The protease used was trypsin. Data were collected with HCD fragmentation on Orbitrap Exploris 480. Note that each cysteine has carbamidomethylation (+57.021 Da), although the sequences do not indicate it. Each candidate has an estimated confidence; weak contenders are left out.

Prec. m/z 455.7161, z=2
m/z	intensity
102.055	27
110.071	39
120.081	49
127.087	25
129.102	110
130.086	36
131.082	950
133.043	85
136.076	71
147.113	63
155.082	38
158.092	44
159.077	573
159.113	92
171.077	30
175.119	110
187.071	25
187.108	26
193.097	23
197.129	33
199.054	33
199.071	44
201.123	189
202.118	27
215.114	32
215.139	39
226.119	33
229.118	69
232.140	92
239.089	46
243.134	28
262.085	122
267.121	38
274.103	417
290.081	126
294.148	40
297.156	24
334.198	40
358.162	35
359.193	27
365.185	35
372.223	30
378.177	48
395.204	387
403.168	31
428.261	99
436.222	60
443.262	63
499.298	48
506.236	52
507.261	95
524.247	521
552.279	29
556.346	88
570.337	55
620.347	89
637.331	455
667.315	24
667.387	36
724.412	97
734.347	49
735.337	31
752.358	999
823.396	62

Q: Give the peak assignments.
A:
mz,ion
175.12,y_1
232.14,y_2
395.20,y_3
524.25,y_4
637.33,y_5
752.36,y_6
823.40,y_7
159.08,b_2
274.10,b_3
158.09,y_1-17
215.11,y_2-17
378.18,y_3-17
506.24,y_4-18
734.35,y_6-18
735.34,y_6-17
131.08,a_2
187.07,int(AD)
201.12,int(DL-28)
215.14,int(LE-28)
229.12,int(DL)
243.13,int(LE)
358.16,int(DLE)
102.06,immonium E
136.08,immonium Y

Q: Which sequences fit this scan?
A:
  SADLEYGR (confidence 99%)
Likely interfering peptide: CELAAAM[Oxidation]K, charge 2, m/z 455.21; its peaks: y_1 147.11, b_2 290.08, y_2 294.15, y_3 365.19, b_3 403.17, y_4 436.22, y_5 507.26, y_6 620.35